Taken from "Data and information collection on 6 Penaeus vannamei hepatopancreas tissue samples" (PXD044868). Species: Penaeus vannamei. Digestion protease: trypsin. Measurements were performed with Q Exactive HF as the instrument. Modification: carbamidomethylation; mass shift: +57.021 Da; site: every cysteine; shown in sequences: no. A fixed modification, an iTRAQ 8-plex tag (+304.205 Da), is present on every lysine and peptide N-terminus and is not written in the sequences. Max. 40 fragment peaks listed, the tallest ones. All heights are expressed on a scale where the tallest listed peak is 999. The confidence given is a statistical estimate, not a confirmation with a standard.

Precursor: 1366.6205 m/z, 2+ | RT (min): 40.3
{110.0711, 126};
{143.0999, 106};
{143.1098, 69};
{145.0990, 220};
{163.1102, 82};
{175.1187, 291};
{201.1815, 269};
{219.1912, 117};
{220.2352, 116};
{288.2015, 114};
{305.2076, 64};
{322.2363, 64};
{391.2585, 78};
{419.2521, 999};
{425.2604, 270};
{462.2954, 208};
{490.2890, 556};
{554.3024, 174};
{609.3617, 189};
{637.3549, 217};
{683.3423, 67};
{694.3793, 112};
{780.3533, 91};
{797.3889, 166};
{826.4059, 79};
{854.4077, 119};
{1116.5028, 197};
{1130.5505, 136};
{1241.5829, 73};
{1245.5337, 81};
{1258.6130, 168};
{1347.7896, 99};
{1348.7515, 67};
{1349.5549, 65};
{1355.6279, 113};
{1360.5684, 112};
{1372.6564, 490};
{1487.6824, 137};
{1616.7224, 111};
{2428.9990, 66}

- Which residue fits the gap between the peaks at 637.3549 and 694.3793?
  The match is glycine (G): gap 57.0244, residue mass 57.0215.

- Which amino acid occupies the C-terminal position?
  Arginine, i.e. R.

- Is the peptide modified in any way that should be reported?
  Yes, list deamidation on N9.

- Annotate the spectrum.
  y1+: 175.1187
y2+: 288.2015
y3+: 425.2604
y4+: 554.3024
y5+: 683.3423
y6+: 797.3889
y9+: 1130.5505
y10+: 1258.6130
y11+: 1372.6564
y12+: 1487.6824
y13+: 1616.7224
b1+: 419.2521
b2+: 490.2890
b3+: 637.3549
b4+: 694.3793
b5+: 854.4077
b7+: 1116.5028
b8+: 1245.5337
b9+: 1360.5684
y6-NH3+: 780.3533
y10-NH3+: 1241.5829
y11-NH3+: 1355.6279
a1+: 391.2585
a2+: 462.2954
a3+: 609.3617
immonium H: 110.0711

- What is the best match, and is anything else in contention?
  NAFGCFDEN[+0.9840]NQGYINEEHLR
Assignment confidence: near certain, 99%

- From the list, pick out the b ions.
  b1, b2, b3, b4, b5, b7, b8 and b9.

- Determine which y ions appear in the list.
  y1, y2, y3, y4, y5, y6, y9, y10, y11, y12 and y13.

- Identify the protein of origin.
  Putative myosin regulatory light chain 2 smooth muscle (C7M84_016912, A0A423SLL0), residues 105 to 124.